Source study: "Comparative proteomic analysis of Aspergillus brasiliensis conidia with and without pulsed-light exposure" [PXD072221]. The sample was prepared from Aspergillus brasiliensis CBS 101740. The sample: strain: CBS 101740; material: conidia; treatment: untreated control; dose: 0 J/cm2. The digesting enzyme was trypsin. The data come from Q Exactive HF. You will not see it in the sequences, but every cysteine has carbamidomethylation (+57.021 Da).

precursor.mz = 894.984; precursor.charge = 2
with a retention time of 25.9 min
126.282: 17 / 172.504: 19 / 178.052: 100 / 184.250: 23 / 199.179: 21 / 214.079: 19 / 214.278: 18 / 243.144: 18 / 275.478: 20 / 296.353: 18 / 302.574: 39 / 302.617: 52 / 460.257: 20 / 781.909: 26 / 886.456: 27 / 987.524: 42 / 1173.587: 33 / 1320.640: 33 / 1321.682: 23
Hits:
* LLNKFADEDRIQQAK (confidence 0.90)
Modifications: none
Chemical formula: C78H129N23O25
Calculated monoisotopic mass: 1787.9530 Da
Share of listed intensity explained: 32%
Cleavages seen: 4 of 14
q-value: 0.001
Protein: Nucleoside phosphorylase domain-containing protein (ASPBRDRAFT_656341, A0A1L9V2I8)
Species: Aspergillus brasiliensis
Measured neutral mass: 1787.953 Da
Ions assigned: 987.52: y8; 1173.59: y10; 1320.64: y11; 781.91: y13^2; 199.18: a2; 886.46: precursor-NH3^2